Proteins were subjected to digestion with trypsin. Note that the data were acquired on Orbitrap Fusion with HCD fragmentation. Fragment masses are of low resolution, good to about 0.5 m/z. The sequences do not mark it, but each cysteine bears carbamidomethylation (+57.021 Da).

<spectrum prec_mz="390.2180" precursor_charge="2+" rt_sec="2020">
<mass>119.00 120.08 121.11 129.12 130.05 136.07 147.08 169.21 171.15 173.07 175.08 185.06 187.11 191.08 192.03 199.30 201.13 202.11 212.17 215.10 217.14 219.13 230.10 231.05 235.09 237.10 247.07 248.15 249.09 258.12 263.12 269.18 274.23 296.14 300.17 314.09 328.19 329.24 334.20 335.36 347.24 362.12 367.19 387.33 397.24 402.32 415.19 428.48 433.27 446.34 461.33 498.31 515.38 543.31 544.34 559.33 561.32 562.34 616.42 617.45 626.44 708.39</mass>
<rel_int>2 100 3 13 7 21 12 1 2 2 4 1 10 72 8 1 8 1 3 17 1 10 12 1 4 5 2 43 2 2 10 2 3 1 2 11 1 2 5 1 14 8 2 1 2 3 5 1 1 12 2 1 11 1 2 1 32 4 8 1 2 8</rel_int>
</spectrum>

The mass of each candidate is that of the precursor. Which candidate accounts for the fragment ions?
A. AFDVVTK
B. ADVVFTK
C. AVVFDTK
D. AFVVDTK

Answer: A, AFDVVTK. For the b and y ions, the match counts are 9 for A, 4 for B, 4 for C and 5 for D.

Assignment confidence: near certain, 99%
Ions assigned:
- imm F, 120.08
- y1-H2O, 129.12
- y1, 147.08
- a2, 191.08
- b2-H2O, 201.13
- b2, 219.13
- y2-H2O, 230.10
- y2, 248.15
- y3-H2O, 329.24
- b3, 334.20
- y3, 347.24
- b4-H2O, 415.19
- y4, 446.34
- y5, 561.32
- y5 iso1, 562.34
- y6, 708.39